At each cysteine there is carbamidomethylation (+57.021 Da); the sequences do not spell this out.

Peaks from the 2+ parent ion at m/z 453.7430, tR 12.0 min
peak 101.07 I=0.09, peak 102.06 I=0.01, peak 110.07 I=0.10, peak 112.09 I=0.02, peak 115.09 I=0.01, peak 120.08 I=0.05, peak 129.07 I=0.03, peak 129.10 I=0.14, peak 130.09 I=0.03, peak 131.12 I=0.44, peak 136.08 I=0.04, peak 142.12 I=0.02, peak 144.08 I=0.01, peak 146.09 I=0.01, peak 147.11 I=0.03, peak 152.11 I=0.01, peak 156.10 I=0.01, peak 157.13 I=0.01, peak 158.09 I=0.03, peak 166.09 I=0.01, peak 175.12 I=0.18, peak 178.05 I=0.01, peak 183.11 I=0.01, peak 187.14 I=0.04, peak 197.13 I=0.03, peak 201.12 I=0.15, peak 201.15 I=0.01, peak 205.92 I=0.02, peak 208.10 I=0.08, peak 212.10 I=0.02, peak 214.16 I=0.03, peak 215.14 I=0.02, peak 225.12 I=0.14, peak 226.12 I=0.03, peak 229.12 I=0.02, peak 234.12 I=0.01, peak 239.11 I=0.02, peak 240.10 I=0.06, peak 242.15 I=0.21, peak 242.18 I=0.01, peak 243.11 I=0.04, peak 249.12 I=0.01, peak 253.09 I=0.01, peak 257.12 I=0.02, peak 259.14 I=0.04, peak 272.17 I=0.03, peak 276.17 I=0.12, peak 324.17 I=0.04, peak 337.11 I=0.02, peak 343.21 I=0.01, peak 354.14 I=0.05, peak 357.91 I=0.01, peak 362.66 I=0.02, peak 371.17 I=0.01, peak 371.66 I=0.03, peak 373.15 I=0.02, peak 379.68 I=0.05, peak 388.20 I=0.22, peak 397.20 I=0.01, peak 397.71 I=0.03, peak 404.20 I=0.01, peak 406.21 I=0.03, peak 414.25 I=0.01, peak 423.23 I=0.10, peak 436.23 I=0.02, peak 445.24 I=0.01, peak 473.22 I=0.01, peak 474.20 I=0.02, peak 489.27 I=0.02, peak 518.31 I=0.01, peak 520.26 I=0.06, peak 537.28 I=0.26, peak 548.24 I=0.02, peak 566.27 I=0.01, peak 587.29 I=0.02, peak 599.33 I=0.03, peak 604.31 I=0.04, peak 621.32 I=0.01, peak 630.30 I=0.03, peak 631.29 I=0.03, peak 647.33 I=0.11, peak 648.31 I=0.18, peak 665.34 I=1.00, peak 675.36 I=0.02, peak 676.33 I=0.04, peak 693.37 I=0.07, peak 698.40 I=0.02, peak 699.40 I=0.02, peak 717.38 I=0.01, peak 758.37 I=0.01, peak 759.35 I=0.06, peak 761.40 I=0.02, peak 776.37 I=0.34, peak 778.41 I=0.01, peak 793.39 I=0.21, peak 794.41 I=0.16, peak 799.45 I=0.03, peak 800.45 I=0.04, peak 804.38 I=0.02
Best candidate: LQQNFTR (high, 99%)
Formula: C39H63N13O12 | Calculated monoisotopic mass: 905.4719 Da | Matched intensity: 58% | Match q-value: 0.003 | Protein match: Protein DIA2 (DIA2, Q08496) | Protein's organism: Saccharomyces cerevisiae | Measured neutral mass: 905.471 Da | Cleavage: one end was not made by the enzyme | Stretches of unproven order: none
Peak labels: 101.07 [immonium Q], 112.09 [immonium R-NH3], 120.08 [immonium F], 158.09 [y1-NH3], 175.12 [y1], 214.16 [a2], 225.12 [b2-NH3], 242.15 [b2], 243.11 [int(QN)], 249.12 [int(FT)], 257.12 [int(QQ)], 259.14 [y2-NH3], 276.17 [y2], 324.17 [y5-H2O++], 388.20 [y6-H2O++], 397.20 [y6++], 406.21 [y3-NH3], 423.23 [y3], 520.26 [y4-NH3], 537.28 [y4], 647.33 [y5-H2O], 648.31 [y5-NH3], 665.34 [y5], 776.37 [y6-NH3], 793.39 [y6]

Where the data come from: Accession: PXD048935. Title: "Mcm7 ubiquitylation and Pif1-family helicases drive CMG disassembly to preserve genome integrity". Species of origin: Saccharomyces cerevisiae. Peptides were produced with trypsin as the protease. MS used: Orbitrap Exploris 480.